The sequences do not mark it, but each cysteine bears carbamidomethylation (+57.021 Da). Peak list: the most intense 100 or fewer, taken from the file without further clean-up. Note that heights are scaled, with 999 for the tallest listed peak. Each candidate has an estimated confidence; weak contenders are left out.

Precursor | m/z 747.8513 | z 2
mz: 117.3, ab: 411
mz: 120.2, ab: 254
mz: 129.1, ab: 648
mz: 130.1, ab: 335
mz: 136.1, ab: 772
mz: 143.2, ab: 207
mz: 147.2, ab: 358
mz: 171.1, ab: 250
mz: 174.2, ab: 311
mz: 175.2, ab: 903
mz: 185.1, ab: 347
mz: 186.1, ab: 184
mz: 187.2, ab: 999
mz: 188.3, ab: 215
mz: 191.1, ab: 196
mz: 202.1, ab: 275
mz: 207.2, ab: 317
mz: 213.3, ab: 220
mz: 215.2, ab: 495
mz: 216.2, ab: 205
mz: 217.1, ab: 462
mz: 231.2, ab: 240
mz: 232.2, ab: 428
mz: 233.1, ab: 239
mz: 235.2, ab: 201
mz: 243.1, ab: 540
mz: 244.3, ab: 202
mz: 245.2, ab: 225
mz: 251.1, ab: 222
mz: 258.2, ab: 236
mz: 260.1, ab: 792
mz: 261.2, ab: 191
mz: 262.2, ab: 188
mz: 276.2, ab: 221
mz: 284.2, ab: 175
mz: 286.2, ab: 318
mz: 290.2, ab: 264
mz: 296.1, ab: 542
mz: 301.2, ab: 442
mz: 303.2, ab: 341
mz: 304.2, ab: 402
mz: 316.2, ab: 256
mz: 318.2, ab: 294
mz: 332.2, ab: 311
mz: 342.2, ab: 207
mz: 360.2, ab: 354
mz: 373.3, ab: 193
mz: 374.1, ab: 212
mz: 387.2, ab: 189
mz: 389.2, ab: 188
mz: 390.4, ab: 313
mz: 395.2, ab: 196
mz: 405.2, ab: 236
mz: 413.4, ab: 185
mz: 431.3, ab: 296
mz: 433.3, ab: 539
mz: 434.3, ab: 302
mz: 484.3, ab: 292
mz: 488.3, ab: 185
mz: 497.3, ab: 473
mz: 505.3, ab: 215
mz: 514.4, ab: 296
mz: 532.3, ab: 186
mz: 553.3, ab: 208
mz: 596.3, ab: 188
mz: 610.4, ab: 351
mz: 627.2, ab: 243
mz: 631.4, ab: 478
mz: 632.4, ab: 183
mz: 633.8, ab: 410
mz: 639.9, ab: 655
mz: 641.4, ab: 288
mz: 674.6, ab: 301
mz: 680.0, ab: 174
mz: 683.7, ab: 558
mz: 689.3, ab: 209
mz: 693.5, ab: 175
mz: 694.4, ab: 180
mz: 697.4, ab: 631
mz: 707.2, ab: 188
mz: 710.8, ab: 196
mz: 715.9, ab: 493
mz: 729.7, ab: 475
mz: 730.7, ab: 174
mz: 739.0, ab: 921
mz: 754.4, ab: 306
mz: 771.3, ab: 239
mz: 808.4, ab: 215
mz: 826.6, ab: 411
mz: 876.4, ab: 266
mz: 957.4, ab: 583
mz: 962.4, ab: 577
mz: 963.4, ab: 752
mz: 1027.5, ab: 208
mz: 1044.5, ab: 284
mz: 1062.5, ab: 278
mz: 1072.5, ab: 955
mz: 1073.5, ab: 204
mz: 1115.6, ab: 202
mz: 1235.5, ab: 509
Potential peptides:
  TDSFW[Dioxidation]ESLGHRK (confidence 0.90)
Modifications: dioxidation on W5 | Chemical formula: C65H95N19O22 | Precursor mass error: -1.2 ppm | Source protein: Uncharacterized protein (SPN3US_0185, G5DES8) | Organism: Salmonella phage | Neutral mass: 1493.688 Da | Order taken from the database: T1-D2, G9-H10
Marked peaks:
120.2 → imm. F
129.1 → y1-H2O
147.2 → y1
217.1 → b2
276.2 → a3
303.2 → y2
304.2 → b3
497.3 → y4
596.3 → y9++
610.4 → y5
639.9 → y10++
641.4 → a5
697.4 → y6
739.0 → precursor-H2O++
808.4 → y7-H2O
826.6 → y7
1027.5 → y8-NH3 or a9
1044.5 → y8

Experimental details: Taxon: Salmonella phage SPN3US. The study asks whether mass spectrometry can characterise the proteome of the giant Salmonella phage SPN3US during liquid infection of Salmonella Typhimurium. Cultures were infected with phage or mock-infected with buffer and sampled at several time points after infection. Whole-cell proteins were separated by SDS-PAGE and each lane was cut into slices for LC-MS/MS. Experimental condition: material: cells; medium: M9CA medium with glucose. The peptides come from proteins digested with trypsin. Run on Orbitrap Fusion Lumos. The fragment scans are low resolution (about ±0.5 m/z).